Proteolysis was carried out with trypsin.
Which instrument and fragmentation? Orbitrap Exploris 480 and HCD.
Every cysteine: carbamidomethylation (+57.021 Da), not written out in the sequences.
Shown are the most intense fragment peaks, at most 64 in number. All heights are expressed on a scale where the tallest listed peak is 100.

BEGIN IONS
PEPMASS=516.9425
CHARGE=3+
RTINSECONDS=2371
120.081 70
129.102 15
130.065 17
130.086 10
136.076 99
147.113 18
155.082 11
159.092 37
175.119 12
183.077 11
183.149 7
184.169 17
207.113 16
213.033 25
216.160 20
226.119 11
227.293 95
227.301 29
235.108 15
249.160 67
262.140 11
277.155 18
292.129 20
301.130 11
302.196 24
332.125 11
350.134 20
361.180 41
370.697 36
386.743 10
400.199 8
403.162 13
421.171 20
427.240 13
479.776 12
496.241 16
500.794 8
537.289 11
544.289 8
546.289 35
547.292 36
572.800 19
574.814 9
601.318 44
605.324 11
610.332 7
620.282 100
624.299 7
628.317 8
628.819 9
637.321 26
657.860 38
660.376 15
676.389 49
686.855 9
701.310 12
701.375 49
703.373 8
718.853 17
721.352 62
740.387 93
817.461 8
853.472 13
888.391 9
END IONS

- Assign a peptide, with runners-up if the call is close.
  1. FSIQDADRQTVLR - 99%

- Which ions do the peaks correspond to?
  immonium F: 120.081
y1: 175.119
a2: 207.113
b2: 235.108
y6^2: 386.743
y8^2: 479.776
y9^2: 537.289
y10^2: 601.318
y11^2: 657.860
y12^2: 701.375
Further peaks fit a co-eluting peptide: HYVYGPLPQSFDK (3+), giving y1 147.113, y2 262.140, b2 301.130, b3 400.199, y4 496.241, b5 620.282, y5 624.299, y6 721.352